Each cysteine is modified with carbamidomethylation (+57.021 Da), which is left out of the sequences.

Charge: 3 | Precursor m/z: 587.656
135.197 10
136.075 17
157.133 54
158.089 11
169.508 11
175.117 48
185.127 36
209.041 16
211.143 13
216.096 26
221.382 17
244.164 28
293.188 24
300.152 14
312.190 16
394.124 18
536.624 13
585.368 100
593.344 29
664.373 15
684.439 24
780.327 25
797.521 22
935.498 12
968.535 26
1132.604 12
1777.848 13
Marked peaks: {"imm Y": 136.075, "a2": 157.133, "y1-NH3": 158.089, "y1": 175.117, "b2": 185.127, "int PL": 211.143, "y5(2+)": 293.188, "b3": 300.152, "int PLT": 312.190, "int DYD": 394.124, "y5": 585.368, "y6": 684.439, "y7": 797.521}
Top hit: AIDYDMLAAIVPLTVR, probability 90%
Mods: none
Chemical formula: C80H133N19O23S
Backbone bonds with an ion: 6 of 15
Protein: Vitamin B12-dependent ribonucleotide reductase (nrdZ, A0A0K2GB93)
Position in protein: 305-320
Observed mass: 1759.946 Da
Order not fixed by the main ion series: A1-I2, Y4-A9, P12-V15

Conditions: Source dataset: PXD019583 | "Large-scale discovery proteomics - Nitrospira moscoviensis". Sample organism: Nitrospira moscoviensis. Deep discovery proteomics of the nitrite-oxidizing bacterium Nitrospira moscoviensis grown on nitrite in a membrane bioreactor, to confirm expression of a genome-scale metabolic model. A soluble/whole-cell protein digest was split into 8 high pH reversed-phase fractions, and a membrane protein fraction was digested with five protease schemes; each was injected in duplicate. Enzymatic digestion was performed using trypsin. Acquired on Q Exactive.